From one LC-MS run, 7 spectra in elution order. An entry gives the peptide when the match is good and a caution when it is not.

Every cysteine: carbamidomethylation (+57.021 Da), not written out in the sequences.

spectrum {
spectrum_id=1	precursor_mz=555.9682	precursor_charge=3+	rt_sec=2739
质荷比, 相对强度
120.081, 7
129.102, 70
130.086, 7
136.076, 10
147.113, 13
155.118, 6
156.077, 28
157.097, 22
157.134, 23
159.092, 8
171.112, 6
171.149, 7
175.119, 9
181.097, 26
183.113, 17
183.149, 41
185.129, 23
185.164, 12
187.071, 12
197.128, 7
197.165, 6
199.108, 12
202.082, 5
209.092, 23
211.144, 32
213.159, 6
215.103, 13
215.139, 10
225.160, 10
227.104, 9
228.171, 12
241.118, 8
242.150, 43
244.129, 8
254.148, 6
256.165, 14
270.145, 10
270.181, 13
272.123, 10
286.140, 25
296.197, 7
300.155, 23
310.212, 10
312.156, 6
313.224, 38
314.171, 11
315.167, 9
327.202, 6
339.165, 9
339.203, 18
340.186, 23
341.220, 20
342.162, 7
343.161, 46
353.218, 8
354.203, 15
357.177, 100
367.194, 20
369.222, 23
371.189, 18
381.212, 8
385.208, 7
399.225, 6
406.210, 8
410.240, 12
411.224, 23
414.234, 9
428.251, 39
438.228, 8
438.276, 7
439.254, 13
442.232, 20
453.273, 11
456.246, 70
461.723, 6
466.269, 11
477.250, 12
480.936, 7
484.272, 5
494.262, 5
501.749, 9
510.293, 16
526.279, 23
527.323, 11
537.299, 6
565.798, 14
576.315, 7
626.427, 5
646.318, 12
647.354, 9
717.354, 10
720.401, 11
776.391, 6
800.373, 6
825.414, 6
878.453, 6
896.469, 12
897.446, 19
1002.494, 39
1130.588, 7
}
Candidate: EPPIVKPEEAVACVK (prob. 90%)
Calculated monoisotopic mass: 1664.8807 Da | Explained intensity: 17% | Bond coverage: 9 of 14
Ions assigned:
ion	m/z
y1-H2O+	129.102
y9+	1002.494
b2-H2O+	209.092
y10++	565.798
y1+	147.113
a2+	199.108
y4+	477.250
y2-H2O+	228.171
y13++	720.401
b2+	227.104
y6+	647.354
y9++	501.749
y3+	406.210
y5+	576.315
y1-NH3+	130.086
y10+	1130.588
y7+	776.391

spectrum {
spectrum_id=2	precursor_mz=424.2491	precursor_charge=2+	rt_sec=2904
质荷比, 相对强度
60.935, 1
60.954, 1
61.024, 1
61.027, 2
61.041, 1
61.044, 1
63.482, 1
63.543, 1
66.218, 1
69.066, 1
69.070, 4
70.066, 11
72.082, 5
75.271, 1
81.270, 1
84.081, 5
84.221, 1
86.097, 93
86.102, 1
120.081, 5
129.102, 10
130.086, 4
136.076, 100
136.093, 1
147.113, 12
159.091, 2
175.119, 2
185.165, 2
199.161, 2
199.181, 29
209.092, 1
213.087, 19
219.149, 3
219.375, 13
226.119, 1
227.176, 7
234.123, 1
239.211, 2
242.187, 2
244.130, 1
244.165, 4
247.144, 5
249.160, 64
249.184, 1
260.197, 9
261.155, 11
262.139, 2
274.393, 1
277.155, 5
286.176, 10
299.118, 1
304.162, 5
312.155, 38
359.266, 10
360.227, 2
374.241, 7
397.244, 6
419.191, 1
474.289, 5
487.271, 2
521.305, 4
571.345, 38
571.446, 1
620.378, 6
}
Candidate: YLPDVLK (prob. 98%)
Calculated monoisotopic mass: 846.4851 Da | Explained intensity: 74% | Bond coverage: 5 of 6
Ions assigned:
ion	m/z
imm(Y)	136.076
imm(L/I)	86.097
a2+	249.160
int. PDV	312.155
y5+	571.345
int. PD	213.087
y1+	147.113
imm(P)	70.066
y1-H2O+	129.102
y3+	359.266
y5++	286.176
y2+	260.197
imm(K-NH3)	84.081
b2+	277.155
imm(V)	72.082
y4+	474.289
y1-NH3+	130.086
y2-H2O+	242.187

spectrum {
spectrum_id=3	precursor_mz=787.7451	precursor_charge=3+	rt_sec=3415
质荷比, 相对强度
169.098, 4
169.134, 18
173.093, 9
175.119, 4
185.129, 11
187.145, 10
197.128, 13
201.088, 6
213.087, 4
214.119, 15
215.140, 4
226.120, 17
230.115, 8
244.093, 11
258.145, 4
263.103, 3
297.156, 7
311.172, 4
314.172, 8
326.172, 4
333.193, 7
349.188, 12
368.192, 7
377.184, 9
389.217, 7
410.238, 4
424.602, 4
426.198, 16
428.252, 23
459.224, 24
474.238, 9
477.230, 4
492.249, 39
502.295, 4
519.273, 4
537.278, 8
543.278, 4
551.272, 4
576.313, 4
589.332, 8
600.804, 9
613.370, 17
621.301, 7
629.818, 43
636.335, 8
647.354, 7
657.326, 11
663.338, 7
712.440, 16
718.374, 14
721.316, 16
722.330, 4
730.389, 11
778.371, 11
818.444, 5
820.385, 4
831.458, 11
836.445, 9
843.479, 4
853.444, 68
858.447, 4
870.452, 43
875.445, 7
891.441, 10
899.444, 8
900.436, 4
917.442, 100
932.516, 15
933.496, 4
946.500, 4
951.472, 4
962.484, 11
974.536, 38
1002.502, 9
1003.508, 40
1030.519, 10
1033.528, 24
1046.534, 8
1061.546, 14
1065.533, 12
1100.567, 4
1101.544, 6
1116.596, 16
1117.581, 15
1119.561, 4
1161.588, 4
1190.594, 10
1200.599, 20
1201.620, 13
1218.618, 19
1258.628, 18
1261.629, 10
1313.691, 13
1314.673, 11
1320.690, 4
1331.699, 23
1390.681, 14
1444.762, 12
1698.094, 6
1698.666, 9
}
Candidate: VNEGAPVHLEATLIPVNDPTM(ox)K (prob. 90%)
Calculated monoisotopic mass: 2360.2046 Da | Explained intensity: 42% | Bond coverage: 9 of 21
Ions assigned:
ion	m/z
y8+	917.442
y8-CH4SO+	853.444
y4+	492.249
y8++	459.224
b13+	1331.699
y4-CH4SO+	428.252
b12-H2O+	1200.599
b12+	1218.618
int. GAP	226.120
y6+	721.316
int. PVND	426.198
b11+	1117.581
b2+	214.119
b13-H2O+	1313.691
y20-H2O++	1065.533
b14+	1444.762
b13-NH3+	1314.673
y9+	1030.519
b12-H2O++	600.804
y4-H2O+	474.238
y3-H2O+	377.184
int. LEA	314.172
y8-H2O+	899.444
b10+	1046.534
int. PVHLEA	647.354
int. PVN	311.172
y7+	820.385
int. PVHLE	576.313
y5-CH4SO+	543.278

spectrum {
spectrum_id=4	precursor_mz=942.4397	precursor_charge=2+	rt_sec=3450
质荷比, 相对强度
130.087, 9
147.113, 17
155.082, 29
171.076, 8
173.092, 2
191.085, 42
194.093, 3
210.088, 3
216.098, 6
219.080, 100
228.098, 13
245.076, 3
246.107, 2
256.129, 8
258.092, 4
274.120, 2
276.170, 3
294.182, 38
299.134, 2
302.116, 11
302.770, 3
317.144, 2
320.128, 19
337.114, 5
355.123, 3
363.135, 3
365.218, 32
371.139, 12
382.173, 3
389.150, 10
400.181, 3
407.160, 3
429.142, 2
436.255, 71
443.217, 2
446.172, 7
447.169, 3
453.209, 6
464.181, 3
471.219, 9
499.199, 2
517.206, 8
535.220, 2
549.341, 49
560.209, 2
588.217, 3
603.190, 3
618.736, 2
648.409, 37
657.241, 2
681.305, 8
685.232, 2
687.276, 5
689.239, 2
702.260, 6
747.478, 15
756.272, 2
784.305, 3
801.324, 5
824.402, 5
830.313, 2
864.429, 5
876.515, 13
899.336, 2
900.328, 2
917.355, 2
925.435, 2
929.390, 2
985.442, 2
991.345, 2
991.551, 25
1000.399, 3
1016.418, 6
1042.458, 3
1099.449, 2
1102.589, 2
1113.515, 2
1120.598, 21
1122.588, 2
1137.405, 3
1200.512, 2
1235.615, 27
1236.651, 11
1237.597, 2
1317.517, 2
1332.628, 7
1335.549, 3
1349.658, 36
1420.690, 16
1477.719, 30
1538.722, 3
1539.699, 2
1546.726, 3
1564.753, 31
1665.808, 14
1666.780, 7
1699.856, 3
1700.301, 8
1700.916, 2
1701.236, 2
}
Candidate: M(ox)ATSGANDEDEVVIAAFK (prob. 99%)
Calculated monoisotopic mass: 1882.8619 Da | Explained intensity: 81% | Bond coverage: 16 of 17
Ions assigned:
ion	m/z
b2+	219.080
y4+	436.255
y5+	549.341
a2+	191.085
y2+	294.182
y6+	648.409
y12+	1349.658
y3+	365.218
y15+	1564.753
y14+	1477.719
b2-CH4SO+	155.082
y11+	1235.615
y9+	991.551
y10+	1120.598
b3+	320.128
y1+	147.113
y13+	1420.690
y7+	747.478
y16+	1665.808
y8+	876.515
int. TSG-H2O	228.098
b3-H2O+	302.116
b4-H2O+	389.150
y1-NH3+	130.087
b6-CH4SO+	471.219
b3-CH4SO+	256.129
b6-H2O+	517.206
y12-NH3+	1332.628
b5-H2O+	446.172
int. SGA	216.098
y16-H2O++	824.402
y2-H2O+	276.170
y15-H2O+	1546.726
b13+	1335.549
b5-CH4SO+	400.181
int. DE	245.076
b5+	464.181
b11+	1137.405
b4+	407.160
int. DEVV	443.217
b13-H2O+	1317.517
int. TSG	246.107
int. AT	173.092
int. ATSG	317.144
b10-NH3+	991.345
y10-H2O+	1102.589
b6+	535.220

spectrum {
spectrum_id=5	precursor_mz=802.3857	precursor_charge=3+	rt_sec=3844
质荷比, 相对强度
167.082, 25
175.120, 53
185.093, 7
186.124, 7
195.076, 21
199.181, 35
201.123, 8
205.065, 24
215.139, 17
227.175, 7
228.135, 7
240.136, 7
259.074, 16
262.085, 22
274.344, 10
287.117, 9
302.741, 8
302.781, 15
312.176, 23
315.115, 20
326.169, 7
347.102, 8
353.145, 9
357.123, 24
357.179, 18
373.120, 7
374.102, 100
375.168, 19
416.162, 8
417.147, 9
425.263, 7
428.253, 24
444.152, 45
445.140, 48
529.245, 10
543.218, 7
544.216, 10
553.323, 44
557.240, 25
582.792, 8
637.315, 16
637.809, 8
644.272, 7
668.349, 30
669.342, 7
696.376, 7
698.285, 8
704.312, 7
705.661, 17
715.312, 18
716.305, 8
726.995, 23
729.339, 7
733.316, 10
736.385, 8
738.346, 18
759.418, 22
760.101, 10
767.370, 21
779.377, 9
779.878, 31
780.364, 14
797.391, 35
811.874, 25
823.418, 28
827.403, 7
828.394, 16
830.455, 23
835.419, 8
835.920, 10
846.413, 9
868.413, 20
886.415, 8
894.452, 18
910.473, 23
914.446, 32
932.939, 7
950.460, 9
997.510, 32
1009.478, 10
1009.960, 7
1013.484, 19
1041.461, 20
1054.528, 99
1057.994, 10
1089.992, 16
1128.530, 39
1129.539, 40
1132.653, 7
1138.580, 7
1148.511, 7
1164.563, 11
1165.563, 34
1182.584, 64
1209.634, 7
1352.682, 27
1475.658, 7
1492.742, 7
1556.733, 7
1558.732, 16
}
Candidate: LLPGCEIFSDAGNHASMIM(ox)GIR (prob. 65%); LLPGCEIFSDAGNHASM(ox)IMGIR (prob. 35%)
Ions assigned (first sequence):
ion	m/z
y1+	175.120
y10-NH3+ isotope	1129.539
y10-NH3+	1128.530
a2+	199.181
y15-CH4SO++	779.878
y7+	823.418
y15++	811.874
y20+++	726.995
y8-CH4SO+	830.455
y7-CH4SO+	759.418
y19++	1041.461
y16++	868.413
y9-H2O+	1013.484
y14++	738.346
y8+	894.452
y20++	1089.992
y12++	637.315
y20-CH4SO++	1057.994
y6+	736.385
y11-CH4SO+	1138.580
y14-H2O++	729.339
y17++	932.939
b2+	227.175
y14+	1475.658
Probable co-eluting peptide: QM(ox)DAVTAIGM(ox)GLQGSLEDQLHR (3+), giving y2+ 312.176, y3+ 425.263, y4+ 553.323, y5+ 668.349, b7+ 733.316, y6+ 797.391, y7+ 910.473, y8+ 997.510, y9+ 1054.528, y10+ 1182.584

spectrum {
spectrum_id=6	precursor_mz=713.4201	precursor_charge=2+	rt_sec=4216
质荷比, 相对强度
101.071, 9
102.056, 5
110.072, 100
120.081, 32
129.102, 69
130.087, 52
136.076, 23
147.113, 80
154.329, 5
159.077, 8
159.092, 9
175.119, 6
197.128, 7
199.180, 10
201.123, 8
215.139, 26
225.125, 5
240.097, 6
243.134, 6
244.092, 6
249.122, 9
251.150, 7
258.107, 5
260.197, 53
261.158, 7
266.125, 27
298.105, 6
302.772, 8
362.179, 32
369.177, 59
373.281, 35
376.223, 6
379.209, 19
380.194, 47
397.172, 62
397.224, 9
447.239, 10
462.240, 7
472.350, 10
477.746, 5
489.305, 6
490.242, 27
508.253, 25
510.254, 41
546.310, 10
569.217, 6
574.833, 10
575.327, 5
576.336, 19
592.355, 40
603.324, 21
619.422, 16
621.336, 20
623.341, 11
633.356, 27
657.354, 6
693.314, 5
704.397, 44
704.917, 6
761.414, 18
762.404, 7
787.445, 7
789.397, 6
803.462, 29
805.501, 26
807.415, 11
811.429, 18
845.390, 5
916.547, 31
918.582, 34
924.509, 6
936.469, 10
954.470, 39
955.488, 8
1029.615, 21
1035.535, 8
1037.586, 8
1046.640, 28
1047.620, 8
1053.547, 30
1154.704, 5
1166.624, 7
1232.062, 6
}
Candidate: ELHQLWFVLLK (prob. 99%)
Calculated monoisotopic mass: 1424.8180 Da | Explained intensity: 60% | Bond coverage: 9 of 10
Ions assigned:
ion	m/z
imm(H)	110.072
y1+	147.113
y1-H2O+	129.102
y2+	260.197
y1-NH3+	130.087
b3+	380.194
y9++	592.355
y3+	373.281
y7+	918.582
b3-H2O+	362.179
imm(F)	120.081
b8+	1053.547
y8+	1046.640
b4-H2O+	490.242
int. HQ	266.125
y6+	805.501
a2+	215.139
b4+	508.253
b5-H2O+	603.324
y8-NH3+	1029.615
b5+	621.336
int. LHQ	379.209
y5+	619.422
b6+	807.415
b7-H2O+	936.469
y4+	472.350
int. LWF	447.239
int. LWFV	546.310
imm(W)	159.092
imm(Q)	101.071
b8-H2O+	1035.535
int. LH	251.150
b2+	243.134
a1+	102.056
b2-H2O+	225.125
b7++	477.746

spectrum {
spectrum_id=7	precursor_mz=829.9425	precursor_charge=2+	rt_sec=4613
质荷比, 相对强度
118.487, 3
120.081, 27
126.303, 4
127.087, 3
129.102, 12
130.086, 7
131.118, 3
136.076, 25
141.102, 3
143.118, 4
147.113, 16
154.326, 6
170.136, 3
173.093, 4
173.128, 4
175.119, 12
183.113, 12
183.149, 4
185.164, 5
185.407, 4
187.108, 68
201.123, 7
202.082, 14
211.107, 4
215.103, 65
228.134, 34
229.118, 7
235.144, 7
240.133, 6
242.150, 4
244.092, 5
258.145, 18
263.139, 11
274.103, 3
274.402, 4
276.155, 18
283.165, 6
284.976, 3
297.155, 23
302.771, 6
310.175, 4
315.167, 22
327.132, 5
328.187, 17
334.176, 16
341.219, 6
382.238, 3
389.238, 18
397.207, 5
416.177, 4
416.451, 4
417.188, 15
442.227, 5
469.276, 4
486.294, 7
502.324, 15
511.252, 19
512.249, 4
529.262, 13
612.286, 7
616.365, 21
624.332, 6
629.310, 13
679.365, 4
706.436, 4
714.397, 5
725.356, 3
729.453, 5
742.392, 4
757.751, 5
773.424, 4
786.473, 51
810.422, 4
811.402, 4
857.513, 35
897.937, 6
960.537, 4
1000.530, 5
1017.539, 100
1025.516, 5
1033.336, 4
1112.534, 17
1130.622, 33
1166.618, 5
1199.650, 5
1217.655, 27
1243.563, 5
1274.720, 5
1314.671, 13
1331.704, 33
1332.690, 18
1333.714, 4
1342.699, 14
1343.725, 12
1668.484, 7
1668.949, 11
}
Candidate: DVINSICAGLNLIEK (prob. 99%)
Calculated monoisotopic mass: 1657.8709 Da | Explained intensity: 65% | Bond coverage: 13 of 14
Ions assigned:
ion	m/z
y9+	1017.539
a2+	187.108
b2+	215.103
y7+	786.473
y8+	857.513
int. IN	228.134
y10+	1130.622
y12+	1331.704
y11+	1217.655
int. INS-H2O	297.155
int. INS	315.167
y5+	616.365
b5-H2O+	511.252
y2-H2O+	258.145
y3+	389.238
y2+	276.155
b3+	328.187
y1+	147.113
y4+	502.324
int. NS	202.082
b5+	529.262
y12-NH3+	1314.671
y1-H2O+	129.102
int. SI-H2O	183.113
int. SI	201.123
y1-NH3+	130.086
int. LNL	341.219
b6-H2O+	624.332
b10-H2O+	1025.516
y11-H2O+	1199.650
b4+	442.227
y6+	729.453
int. AGL	242.150
b3-H2O+	310.175
int. SI-CO	173.128

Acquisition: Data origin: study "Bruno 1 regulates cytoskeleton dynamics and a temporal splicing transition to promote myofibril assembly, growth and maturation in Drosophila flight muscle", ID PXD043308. Derived from Drosophila melanogaster. Recorded for this sample: material: flight muscle. Digestion enzyme: trypsin. Fragment spectra were generated by HCD and measured on Q Exactive HF.